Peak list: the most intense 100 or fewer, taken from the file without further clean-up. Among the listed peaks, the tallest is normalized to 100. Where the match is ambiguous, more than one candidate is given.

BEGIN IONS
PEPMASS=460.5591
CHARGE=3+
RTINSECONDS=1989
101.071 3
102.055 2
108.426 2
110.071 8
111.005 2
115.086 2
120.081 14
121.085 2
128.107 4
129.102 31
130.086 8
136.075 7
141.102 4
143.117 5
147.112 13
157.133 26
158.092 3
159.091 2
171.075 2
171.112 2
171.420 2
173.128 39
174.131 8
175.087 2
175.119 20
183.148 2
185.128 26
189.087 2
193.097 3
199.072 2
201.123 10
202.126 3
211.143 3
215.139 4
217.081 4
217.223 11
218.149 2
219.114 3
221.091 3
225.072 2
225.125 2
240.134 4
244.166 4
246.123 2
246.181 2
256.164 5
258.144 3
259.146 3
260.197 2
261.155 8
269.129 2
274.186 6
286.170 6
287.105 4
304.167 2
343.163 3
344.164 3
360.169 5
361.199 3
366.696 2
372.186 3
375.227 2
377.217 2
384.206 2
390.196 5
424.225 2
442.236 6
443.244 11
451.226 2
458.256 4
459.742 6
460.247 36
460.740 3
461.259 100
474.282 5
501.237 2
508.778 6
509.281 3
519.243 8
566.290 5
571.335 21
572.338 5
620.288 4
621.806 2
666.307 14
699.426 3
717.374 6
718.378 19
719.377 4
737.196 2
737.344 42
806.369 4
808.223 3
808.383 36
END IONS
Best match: M[Oxidation]TDTSEKPLWR (90%)
Modifications: oxidation on M1
Calculated mass: 1378.6551 Da
Precursor mass error: +0.3 ppm
Share of listed intensity explained: 13%
Cleavages seen: 8 of 10
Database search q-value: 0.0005
Neutral mass: 1378.655 Da
Labelled peaks:
y4	571.335
y1	175.119
y4++	286.170
y8++	508.778
y4 iso1	572.338
y9++	566.290
y3	474.282
y7++	458.256
y2	361.199
y8++ iso1	509.281
y5	699.426
y1-NH3	158.092
a2	221.091
imm(W)	159.091
b9-H2O++	501.237
imm(E)	102.055
Another precursor seems to contribute: IAAFEEGGK, 2+, precursor 461.24. Ions: y1 147.112, b2 185.128, b3 256.164, y3 261.155, y4 390.196, y5 519.243, y6 666.307, y7 737.344, y8 808.383

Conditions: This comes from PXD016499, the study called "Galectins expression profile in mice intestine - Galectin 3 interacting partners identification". Organism of origin: Mus musculus. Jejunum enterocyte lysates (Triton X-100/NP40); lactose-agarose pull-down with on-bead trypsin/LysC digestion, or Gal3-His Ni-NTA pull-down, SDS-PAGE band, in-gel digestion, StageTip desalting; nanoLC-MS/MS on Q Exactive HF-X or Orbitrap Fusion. The protease used was trypsin. Fragmentation technique: HCD.